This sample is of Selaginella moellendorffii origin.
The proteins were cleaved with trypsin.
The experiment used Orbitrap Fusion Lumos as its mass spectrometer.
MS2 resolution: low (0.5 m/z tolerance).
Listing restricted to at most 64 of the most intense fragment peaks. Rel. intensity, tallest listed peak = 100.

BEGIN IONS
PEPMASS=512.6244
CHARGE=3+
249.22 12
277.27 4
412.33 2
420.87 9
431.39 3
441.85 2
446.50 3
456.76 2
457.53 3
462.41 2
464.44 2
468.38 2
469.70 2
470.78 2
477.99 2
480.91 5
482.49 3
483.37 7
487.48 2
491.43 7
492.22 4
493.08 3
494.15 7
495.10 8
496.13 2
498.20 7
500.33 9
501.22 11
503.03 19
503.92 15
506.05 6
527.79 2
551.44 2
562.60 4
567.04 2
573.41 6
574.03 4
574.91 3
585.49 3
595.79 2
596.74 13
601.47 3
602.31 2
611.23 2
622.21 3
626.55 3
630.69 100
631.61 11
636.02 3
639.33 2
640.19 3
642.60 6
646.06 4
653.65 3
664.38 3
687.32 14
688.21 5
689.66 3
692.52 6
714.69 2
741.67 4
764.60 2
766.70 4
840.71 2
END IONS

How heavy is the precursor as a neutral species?
The value is 1534.851 Da, the product of (m/z − 1.00728) and 3.

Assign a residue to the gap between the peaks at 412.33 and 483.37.
The two peaks differ by 71.04; this matches alanine (A), residue mass 71.04.

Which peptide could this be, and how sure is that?
  YLNELHGLIAPAPK | very high

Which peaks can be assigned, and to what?
y12++ at 630.69; y13++ at 687.32; y6+ at 596.74; a2+ at 249.22; y12+++ at 420.87; y5+ at 483.37; b2+ at 277.27; y8+ at 766.70; y4+ at 412.33

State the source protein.
Uncharacterized protein (SELMODRAFT_144456, D8R7I5), residues 65 to 78.